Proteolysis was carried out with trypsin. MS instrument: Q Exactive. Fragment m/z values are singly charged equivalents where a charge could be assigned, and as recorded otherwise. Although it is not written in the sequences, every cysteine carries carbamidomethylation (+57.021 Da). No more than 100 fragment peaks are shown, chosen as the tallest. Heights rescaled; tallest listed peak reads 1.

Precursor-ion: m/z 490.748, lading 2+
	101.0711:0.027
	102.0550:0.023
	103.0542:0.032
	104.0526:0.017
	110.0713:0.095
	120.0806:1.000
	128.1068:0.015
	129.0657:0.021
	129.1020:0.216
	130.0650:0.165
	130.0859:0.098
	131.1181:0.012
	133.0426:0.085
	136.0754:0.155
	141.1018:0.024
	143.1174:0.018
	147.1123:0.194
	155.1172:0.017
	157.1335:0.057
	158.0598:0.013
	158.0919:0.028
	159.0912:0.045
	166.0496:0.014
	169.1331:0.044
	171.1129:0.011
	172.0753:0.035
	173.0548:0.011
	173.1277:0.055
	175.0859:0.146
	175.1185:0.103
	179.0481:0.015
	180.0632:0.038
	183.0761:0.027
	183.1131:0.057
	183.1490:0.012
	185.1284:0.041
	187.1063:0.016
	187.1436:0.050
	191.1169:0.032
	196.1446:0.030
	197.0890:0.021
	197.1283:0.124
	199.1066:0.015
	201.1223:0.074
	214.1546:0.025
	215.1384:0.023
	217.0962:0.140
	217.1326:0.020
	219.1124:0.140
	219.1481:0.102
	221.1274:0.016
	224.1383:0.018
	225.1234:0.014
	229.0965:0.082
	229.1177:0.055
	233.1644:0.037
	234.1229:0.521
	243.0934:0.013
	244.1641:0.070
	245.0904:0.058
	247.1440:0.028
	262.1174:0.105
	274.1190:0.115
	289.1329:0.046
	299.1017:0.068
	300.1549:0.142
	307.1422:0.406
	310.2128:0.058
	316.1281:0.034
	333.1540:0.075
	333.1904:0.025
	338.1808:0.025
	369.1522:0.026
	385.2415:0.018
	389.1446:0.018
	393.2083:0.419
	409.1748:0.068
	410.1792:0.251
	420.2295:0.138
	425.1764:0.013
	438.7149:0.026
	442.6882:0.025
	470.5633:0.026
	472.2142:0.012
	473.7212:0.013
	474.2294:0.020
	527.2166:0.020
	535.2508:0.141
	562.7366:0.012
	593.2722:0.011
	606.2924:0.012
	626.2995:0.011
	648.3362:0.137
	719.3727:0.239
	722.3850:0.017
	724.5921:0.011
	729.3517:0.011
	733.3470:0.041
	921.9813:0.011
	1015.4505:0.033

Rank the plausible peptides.
NFAIDICK
Assignment confidence: 0.99
Alternatives: none

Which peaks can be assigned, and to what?
imm. F at 120.0806, y1-H2O at 129.1020, y1-NH3 at 130.0859, imm. C(cam) at 133.0426, y1 at 147.1123, AI-CO internal at 157.1335, AI internal at 185.1284, FA-CO internal at 191.1169, ID-CO internal at 201.1223, FA internal at 219.1124, ID internal at 229.1177, a2 at 234.1229, b2-NH3 at 245.0904, b2 at 262.1174, IC internal at 274.1190, y2-H2O at 289.1329, AID internal at 300.1549, y2 at 307.1422, b3-NH3 at 316.1281, b3 at 333.1540, DIC internal at 389.1446, y3 at 420.2295, y4 at 535.2508, y5 at 648.3362, y6 at 719.3727

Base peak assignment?
The peak at m/z 120.0806 is the ion imm. F, which here means the immonium ion of phenylalanine.

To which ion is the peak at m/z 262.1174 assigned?
The peak at m/z 262.1174 is assigned to b2, which represents the first 2 residues (NF), charge 1+.

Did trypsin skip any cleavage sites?
The peptide contains none.